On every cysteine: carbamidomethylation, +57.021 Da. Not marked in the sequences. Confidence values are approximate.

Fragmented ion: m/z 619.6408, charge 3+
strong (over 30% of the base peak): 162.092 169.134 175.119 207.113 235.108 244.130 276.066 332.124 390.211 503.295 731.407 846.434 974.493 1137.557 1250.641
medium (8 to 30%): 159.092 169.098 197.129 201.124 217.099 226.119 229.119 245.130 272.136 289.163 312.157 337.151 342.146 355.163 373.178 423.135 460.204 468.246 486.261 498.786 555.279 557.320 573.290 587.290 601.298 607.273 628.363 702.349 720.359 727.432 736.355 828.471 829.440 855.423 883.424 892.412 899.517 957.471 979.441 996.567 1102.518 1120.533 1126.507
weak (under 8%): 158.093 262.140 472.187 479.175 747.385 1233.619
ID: FSEDKIYQDLDLTNR (confident, 99%)
Molecular formula: C81H125N21O29; Monoisotopic mass: 1855.8952 Da; Mass error: +2.9 ppm; Observed mass: 1855.901 Da; Residues whose order the peaks leave open: L10-D11
Ion assignments: y1+ = 175.119, y2+ = 289.163, y3+ = 390.211, y4+ = 503.295, y6+ = 731.407, y7+ = 846.434, y8+ = 974.493, y9+ = 1137.557, y10+ = 1250.641, y12++ = 747.385, y14++ = 855.423, b2+ = 235.108, b4+ = 479.175, b5+ = 607.273, b6+ = 720.359, b7+ = 883.424, b9+ = 1126.507, y1-NH3+ = 158.093, y2-NH3+ = 272.136, y5-NH3+ = 601.298, y8-NH3+ = 957.471, y9-NH3+ = 1120.533, y10-NH3+ = 1233.619, b2-H2O+ = 217.099, b6-H2O+ = 702.349, a2+ = 207.113, int DL-CO = 201.124, int DL = 229.119, int DK = 244.130, int SEDK = 460.204, int EDKI = 486.261

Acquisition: Organism(s): Bombyx mori. The sample: material: whole animal; time: pupa, day 3 post-pupation; stage: pupa. The sample was digested using trypsin. Setup: Orbitrap Exploris 480, HCD.